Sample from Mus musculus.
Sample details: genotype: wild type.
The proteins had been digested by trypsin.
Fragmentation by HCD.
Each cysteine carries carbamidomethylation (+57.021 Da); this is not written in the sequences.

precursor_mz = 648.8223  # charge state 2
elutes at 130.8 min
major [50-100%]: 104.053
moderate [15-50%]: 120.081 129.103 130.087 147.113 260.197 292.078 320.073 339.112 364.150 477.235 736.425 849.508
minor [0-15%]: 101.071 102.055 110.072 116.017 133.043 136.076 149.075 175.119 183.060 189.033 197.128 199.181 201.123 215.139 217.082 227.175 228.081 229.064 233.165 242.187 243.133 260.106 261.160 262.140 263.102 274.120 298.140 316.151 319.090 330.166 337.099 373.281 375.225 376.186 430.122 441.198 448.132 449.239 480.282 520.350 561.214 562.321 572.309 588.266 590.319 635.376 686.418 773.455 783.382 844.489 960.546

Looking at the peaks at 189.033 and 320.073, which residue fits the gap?
Observed 131.040, residue mass 131.040, matched to methionine (M).

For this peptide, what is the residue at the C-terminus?
K = lysine.

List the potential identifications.
#1 (+27.99)-CMQLTDFILK	fairly confident, 90%

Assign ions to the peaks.
101.071 [imm Q], 104.053 [imm M], 120.081 [imm F], 129.103 [y1-H2O], 130.087 [y1-NH3], 133.043 [imm C(cam)], 147.113 [y1], 189.033 [b1], 197.128 [LT-H2O internal], 199.181 [IL-CO internal], 215.139 [LT internal], 217.082 [TD internal], 227.175 [IL internal], 233.165 [FI-CO internal], 242.187 [y2-H2O], 260.106 [MQ internal], 260.197 [y2], 261.160 [FI internal], 263.102 [DF internal], 292.078 [a2], 320.073 [b2], 330.166 [LTD internal], 364.150 [TDF internal], 373.281 [y3], 376.186 [DFI internal], 430.122 [b3-H2O], 448.132 [b3], 477.235 [LTDF internal], 480.282 [y8-H2O 2+], 520.350 [y4], 561.214 [b4], 635.376 [y5], 736.425 [y6], 849.508 [y7], 960.546 [y8-NH3]

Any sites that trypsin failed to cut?
No missed sites.

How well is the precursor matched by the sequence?
Against the calculated m/z of 648.8200, the error is +3.6 ppm.